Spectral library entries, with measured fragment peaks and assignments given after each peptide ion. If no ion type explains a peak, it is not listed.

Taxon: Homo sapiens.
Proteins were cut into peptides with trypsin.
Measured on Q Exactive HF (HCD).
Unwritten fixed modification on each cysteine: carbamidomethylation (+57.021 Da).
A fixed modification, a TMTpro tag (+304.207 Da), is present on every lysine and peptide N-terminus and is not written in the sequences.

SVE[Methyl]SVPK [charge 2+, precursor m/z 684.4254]
<pre>
305.21,14 <whole tag>
330.17,1 <internal-VE[Methyl]S>
364.25,2 <a1>
392.25,19 <b1>
451.32,11 <y1>
463.32,3 <a2>
473.31,3 <b2-H2O>
491.32,14 <b2>
548.37,100 <y2>
606.38,2 <a3>
634.37,16 <b3>
647.44,6 <y3>
693.41,3 <a4>
703.40,10 <b4-H2O>
721.41,35 <b4>
734.47,7 <y4>
792.48,11 <a5>
802.46,14 <b5-H2O>
820.48,32 <b5>
877.53,6 <y5>
976.60,3 <y6>
</pre>
P(correct): 90%

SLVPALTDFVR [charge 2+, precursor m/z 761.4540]
<pre>
112.09,4 <Imm-R-NH3>
120.08,14 <Imm-F>
158.09,6 <y1-NH3>
169.10,11 <internal-PA>
175.12,64 <y1>
219.15,8 <internal-FV-CO>
247.14,6 <internal-FV>
257.16,8 <y2-NH3>
274.19,5 <y2>
282.18,11 <internal-PAL>
305.22,10 <whole tag>
364.25,7 <a1>
383.23,6 <internal-PALT>
392.25,44 <b1>
404.23,4 <y3-NH3>
421.26,100 <y3>
477.34,10 <a2>
487.32,8 <b2-H2O>
498.26,14 <internal-PALTD>
505.33,55 <b2>
536.28,7 <y4>
576.41,14 <a3>
604.40,93 <b3>
637.33,5 <y5>
645.32,4 <internal-PALTDF>
750.42,4 <y6>
772.49,16 <b5>
901.48,9 <y8-NH3>
918.51,69 <y8>
1017.57,16 <y9>
1101.65,11 <b8>
1130.66,17 <y10>
</pre>
P(correct): 99%

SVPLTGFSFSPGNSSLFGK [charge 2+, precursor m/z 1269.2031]
<pre>
305.21,16 <whole tag>
356.16,3 <internal-SPGN>
392.25,90 <b1>
451.32,21 <y1>
463.32,33 <a2>
473.31,22 <b2-H2O>
491.32,100 <b2>
508.34,50 <y2>
588.37,5 <b3>
603.31,4 <internal-PLTGFS>
655.41,30 <y3>
673.46,9 <a4>
701.46,19 <b4>
768.50,13 <y4>
784.50,3 <b5-H2O>
802.50,12 <b5>
855.52,12 <y5>
859.52,8 <b6>
942.56,9 <y6>
943.56,11 <y6 13C>
978.60,5 <a7>
979.60,6 <a7 13C>
1006.59,13 <b7>
1075.61,4 <b8-H2O>
1093.62,6 <b8>
1113.62,4 <y8>
1210.68,38 <y9>
1211.68,38 <y9 13C>
1222.68,5 <b9-H2O>
1223.68,5 <b9-H2O 13C>
1240.69,6 <b9>
1297.71,10 <y10>
1298.71,16 <y10 13C>
1327.73,9 <b10>
1328.73,12 <b10 13C>
1444.77,3 <y11>
1445.79,6 <y11 13C>
</pre>
P(correct): 99%

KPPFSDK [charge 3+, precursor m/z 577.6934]
<pre>
120.08,8 <Imm-F>
305.21,40 <whole tag>
369.26,34 <b1++>
417.79,6 <b2++>
451.32,48 <y1>
497.78,30 <y6++>
544.24,17 <internal-PPFSD>
566.35,11 <y2>
653.38,27 <y3>
709.52,9 <a1>
737.52,31 <b1>
800.45,10 <y4>
897.50,21 <y5>
994.56,100 <y6>
</pre>
P(correct): 99%

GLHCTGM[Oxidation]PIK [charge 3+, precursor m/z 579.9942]
<pre>
110.07,89 <Imm-H>
305.21,14 <whole tag>
306.69,34 <b3++>
319.11,8 <internal-CTG>
331.23,10 <y3++>
362.24,14 <b1>
386.71,21 <b4++>
428.23,9 <b5-H2O++>
437.23,13 <b5++>
447.33,11 <a2>
451.32,85 <y1>
456.74,16 <b6-H2O++>
465.74,33 <b6++>
475.32,59 <b2>
539.26,11 <b7++>
564.40,23 <y2>
584.39,16 <a3>
612.38,47 <b3>
661.46,100 <y3>
744.50,7 <y4-CH4SO>
801.52,12 <y5-CH4SO>
902.57,7 <y6-CH4SO>
930.48,9 <b6>
1013.52,7 <b7-CH4SO>
</pre>
P(correct): 99%